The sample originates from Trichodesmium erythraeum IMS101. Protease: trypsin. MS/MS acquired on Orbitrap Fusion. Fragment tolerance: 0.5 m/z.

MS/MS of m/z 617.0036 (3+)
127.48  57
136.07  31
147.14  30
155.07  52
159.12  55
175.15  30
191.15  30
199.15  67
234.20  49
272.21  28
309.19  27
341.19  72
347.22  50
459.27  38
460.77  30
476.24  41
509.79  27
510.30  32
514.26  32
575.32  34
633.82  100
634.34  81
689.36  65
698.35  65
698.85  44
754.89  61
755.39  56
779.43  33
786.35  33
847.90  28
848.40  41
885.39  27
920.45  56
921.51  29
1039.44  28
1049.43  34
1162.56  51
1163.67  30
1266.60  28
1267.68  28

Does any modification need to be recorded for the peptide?
Modifications to report: none.

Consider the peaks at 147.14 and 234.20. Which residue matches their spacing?
The residue matching the gap of 87.06 is serine (S), residue mass 87.03.

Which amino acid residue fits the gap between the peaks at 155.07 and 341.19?
With a residue mass of 186.08, tryptophan (W) matches the gap of 186.12.

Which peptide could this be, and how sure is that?
GPWLEPLRGPNGLDLSK
Est. probability: 0.99

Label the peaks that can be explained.
y1 147.14; b2 155.07; immonium W 159.12; y2 234.20; b3 341.19; y3 347.22; y5 575.32; y12 2+ 633.82; y13 2+ 698.35; y14 2+ 754.89; y15 2+ 848.40; y12 1266.60

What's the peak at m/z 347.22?
The ion y3 accounts for m/z 347.22: the last 3 residues (LSK), charge 1+.

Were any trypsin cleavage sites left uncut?
1, located after R8.